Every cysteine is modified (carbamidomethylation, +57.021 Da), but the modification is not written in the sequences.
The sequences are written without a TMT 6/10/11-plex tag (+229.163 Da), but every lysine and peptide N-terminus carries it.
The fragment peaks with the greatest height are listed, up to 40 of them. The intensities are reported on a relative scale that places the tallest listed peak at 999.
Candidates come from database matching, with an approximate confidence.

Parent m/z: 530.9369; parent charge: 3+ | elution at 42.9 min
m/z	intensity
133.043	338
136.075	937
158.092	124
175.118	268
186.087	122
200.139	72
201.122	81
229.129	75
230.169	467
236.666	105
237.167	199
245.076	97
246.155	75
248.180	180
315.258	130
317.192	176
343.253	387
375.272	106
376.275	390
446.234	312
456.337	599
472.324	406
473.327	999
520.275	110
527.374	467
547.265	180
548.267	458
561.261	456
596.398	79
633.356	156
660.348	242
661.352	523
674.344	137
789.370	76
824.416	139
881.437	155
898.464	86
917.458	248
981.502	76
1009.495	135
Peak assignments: y1 +R = 175.118 | y2 +A = 246.155 | y3 +A = 317.192 | y4 +E = 446.234 | y5 +D = 561.261 | y6 +L = 674.344 | y7 +D = 789.370 | b1 +I = 343.253 | b2 +L = 456.337 | b3 +A = 527.374 | b6 +CDD = 917.458 | y1-NH3 = 158.092 | y2-NH3 = 229.129 | a1 = 315.258 | immonium C(cam) = 133.043 | whole tag = 230.169
Matches:
1) ILACDDLDEAAR 99%
Chemical formula: C63[13C]4H112N17[15N]O24S | Calculated mass: 1589.7922 Da | Precursor error: -2.1 ppm | Share of listed intensity explained: 42% | Backbone bonds with an ion: 10 of 11 | Protein's organism: Homo sapiens | Neutral mass: 1589.789 Da

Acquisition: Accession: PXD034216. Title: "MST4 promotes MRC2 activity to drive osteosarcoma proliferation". This sample is of Homo sapiens origin. Sample details: strain: SaOS-2; material: osteosarcoma cells; tmt mix: MST4 overexpression and empty vector control, three replicates each. Proteolytic enzyme: trypsin. Instrument: Orbitrap Fusion (fragmentation by HCD).